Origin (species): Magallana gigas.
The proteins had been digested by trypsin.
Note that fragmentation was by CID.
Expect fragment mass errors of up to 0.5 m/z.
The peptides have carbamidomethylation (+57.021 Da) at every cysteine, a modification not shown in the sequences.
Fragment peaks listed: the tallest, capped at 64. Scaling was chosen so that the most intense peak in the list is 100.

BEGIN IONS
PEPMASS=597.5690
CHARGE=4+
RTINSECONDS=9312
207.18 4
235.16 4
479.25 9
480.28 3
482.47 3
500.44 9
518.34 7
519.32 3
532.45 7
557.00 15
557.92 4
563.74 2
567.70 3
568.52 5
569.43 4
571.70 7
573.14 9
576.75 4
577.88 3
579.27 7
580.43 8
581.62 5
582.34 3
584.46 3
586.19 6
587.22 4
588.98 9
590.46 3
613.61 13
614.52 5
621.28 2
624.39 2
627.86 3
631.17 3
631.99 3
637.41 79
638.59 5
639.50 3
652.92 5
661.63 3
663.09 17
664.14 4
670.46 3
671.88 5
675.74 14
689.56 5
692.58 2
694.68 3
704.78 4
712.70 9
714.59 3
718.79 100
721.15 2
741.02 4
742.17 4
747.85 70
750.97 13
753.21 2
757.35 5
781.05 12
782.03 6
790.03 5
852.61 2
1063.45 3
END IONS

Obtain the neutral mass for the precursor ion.
The calculation (m/z − 1.00728) × 4 returns 2386.247 Da.

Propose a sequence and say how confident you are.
{"FSEDVRDDVVILFSAHSLPLK": "confident"}

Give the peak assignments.
y8+	852.61
y9++	500.44
y10++	557.00
y11++	613.61
y12++	663.09
y13++	712.70
y17+++	637.41
y18+++	675.74
y19+++	718.79
b2+	235.16
b4+	479.25
b9+	1063.45
a2+	207.18
b10-H2O++ or b10-NH3++	573.14
b20+++ or y20+++	747.85
b4+ 13C	480.28

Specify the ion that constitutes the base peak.
For m/z 718.79, the assignment is y19+++: the last 19 residues (EDVRDDVVILFSAHSLPLK), charge 3+.